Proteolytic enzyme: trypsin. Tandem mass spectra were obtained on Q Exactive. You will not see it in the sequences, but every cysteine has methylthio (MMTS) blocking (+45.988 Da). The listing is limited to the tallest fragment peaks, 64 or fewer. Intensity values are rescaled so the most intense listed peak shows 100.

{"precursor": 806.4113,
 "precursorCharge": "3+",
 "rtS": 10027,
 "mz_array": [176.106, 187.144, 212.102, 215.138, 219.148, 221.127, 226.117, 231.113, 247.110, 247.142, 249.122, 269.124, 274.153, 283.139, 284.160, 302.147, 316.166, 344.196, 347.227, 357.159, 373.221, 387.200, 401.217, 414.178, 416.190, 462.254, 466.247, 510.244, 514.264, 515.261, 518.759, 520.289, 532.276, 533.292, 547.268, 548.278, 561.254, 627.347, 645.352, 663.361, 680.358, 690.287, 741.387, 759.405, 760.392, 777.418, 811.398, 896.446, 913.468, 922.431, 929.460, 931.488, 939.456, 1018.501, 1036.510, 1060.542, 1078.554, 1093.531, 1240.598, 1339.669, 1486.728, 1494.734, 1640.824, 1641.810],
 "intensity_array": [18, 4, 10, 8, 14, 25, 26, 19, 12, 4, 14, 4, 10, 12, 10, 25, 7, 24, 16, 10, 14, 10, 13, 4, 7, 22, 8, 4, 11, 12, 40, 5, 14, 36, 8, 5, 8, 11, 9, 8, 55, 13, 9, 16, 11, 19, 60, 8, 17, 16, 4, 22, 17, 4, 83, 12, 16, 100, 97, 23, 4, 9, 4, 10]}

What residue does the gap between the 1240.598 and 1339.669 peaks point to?
The match is valine (V): gap 99.071, residue mass 99.068.

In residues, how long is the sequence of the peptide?
Its length is 22 residues.

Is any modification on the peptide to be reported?
None.

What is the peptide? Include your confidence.
1. FTLSTINPGFVFGPQMFADSLK	high

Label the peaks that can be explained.
187.144 → internal-TL-CO
212.102 → internal-NP
215.138 → internal-TL
219.148 → internal-FV-CO
221.127 → a2+
226.117 → internal-PQ
231.113 → b2-H2O+
247.142 → internal-FV
249.122 → b2+
269.124 → internal-NPG
283.139 → internal-GPQ
302.147 → internal-PGF
344.196 → b3-H2O+
347.227 → y3+
357.159 → internal-PQM
401.217 → internal-PGFV
414.178 → internal-GPQM
416.190 → internal-NPGF
462.254 → y4+
510.244 → y9-NH3++
518.759 → y9++
532.276 → b5-H2O+
533.292 → y5+
547.268 → y10++
645.352 → b6-H2O+
663.361 → b6+
680.358 → y6+
690.287 → internal-PQMFAD
759.405 → b7-H2O+
760.392 → b7-NH3+
777.418 → b7+
811.398 → y7+
913.468 → b9-H2O+
922.431 → y8-NH3+
931.488 → b9+
939.456 → y8+
1018.501 → y9-H2O+
1036.510 → y9+
1060.542 → b10-H2O+
1078.554 → b10+
1093.531 → y10+
1240.598 → y11+
1339.669 → y12+
1486.728 → y13+
1640.824 → y15+

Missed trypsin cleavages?
It has none.

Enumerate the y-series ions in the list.
y3, y4, y5, y6, y7, y8, y9, y10, y11, y12, y13 and y15.

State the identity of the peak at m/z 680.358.
That's y6+ at m/z 680.358, in other words the last 6 residues (FADSLK), charge 1+.

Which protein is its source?
NADPH-dependent aldehyde reductase ARI1 (ARI1, P53111), residues 193 to 214.